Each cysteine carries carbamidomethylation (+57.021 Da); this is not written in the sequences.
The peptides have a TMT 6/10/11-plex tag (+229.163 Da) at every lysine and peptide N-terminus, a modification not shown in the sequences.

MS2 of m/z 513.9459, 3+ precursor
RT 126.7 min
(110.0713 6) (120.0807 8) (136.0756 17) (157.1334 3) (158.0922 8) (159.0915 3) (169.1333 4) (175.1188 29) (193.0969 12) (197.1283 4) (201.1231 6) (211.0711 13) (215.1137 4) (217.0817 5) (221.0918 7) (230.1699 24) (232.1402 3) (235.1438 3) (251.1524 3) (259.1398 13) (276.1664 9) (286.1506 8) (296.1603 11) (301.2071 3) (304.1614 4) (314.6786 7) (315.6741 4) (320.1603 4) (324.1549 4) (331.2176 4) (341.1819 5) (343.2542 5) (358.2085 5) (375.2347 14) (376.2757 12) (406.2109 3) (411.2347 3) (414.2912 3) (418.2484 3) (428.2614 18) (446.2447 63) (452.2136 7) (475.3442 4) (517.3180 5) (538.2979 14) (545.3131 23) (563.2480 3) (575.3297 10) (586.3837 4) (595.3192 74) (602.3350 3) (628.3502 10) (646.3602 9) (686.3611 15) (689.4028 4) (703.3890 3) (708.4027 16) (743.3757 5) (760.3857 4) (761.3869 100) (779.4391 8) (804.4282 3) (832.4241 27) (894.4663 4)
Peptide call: TDVTDALGYVTR
Match confidence: 99%
Other possibilities: none in contention
Precursor mass error: +1.0 ppm | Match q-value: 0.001 | Measured neutral mass: 1538.816 Da | Peptide ends: one end was not made by the enzyme | Residues whose order the peaks leave open: none
Matched peaks: y1 (175.1188), y2 (276.1664), y3 (375.2347), y4 (538.2979), y5 (595.3192), y6 (708.4027), y7 (779.4391), y8 (894.4663), b1 (331.2176), b2 (446.2447), b3 (545.3131), b4 (646.3602), b5 (761.3869), b6 (832.4241), y1-NH3 (158.0922), y2-NH3 (259.1398), y3-NH3 (358.2085), b4-H2O (628.3502), b5-H2O (743.3757), a2 (418.2484), a3 (517.3180), a6 (804.4282), internal GY-CO (193.0969), internal VT (201.1231), internal TD (217.0817), internal GY (221.0918), internal GYV (320.1603), Y immonium (136.0756), cleaved tag (230.1699)

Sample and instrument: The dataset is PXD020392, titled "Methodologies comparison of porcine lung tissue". The sample is from Sus scrofa domesticus. Experimental condition: material: lung tissue; tmt mix: control and hydrogen sulfide inhalation lung samples; fraction: fraction 4. The protease used was trypsin. How were the spectra acquired? On Orbitrap Fusion Lumos, using HCD.